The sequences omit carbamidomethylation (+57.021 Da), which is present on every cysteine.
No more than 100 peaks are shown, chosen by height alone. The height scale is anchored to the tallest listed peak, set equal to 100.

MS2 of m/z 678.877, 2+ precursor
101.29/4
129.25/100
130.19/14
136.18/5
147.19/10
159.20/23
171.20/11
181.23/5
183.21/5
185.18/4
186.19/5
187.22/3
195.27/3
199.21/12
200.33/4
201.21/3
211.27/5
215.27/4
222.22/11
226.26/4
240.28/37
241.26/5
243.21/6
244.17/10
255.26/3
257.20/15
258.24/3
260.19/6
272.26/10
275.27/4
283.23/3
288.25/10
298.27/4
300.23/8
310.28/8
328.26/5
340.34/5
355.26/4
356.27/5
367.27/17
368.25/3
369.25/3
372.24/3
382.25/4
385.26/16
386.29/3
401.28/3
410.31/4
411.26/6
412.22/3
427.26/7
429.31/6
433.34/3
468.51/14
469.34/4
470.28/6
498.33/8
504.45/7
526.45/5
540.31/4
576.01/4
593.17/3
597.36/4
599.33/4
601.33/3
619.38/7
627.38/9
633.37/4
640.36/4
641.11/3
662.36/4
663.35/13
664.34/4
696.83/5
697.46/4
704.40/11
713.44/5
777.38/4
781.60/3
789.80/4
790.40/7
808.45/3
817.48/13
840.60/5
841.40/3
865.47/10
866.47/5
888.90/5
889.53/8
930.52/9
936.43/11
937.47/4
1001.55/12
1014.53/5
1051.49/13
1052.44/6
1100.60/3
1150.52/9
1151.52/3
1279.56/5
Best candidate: AGQVAIIAETQGAK
Estimated confidence: very strong, 99%
Lower-ranked matches: none in contention
Chemical formula: C58H101N17O20 | Explained intensity: 35% | Order not fixed by the main ion series: A1-Q3, T10-Q11, G12-A13
Fragment ions: 129.25 b2 or y1-H2O, 147.19 y1, 240.28 b3-NH3, 257.20 b3, 275.27 y3, 328.26 a4, 356.27 b4, 385.26 y4-H2O, 410.31 b5-NH3, 427.26 b5, 504.45 y5, 540.31 b6, 633.37 y6, 704.40 y7, 817.48 y8, 930.52 y9, 1001.55 y10, 1100.60 y11

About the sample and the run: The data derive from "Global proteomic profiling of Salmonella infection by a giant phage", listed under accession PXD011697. Species of origin: Salmonella phage SPN3US. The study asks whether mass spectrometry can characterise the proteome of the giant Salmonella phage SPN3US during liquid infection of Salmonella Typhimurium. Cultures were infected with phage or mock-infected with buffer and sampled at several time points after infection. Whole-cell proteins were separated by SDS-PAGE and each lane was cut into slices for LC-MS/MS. Sample conditions: material: cells; medium: M9CA medium with glucose. Protease used: trypsin. Analysis was carried out on Orbitrap Fusion Lumos. The fragment scans are low resolution (about ±0.5 m/z).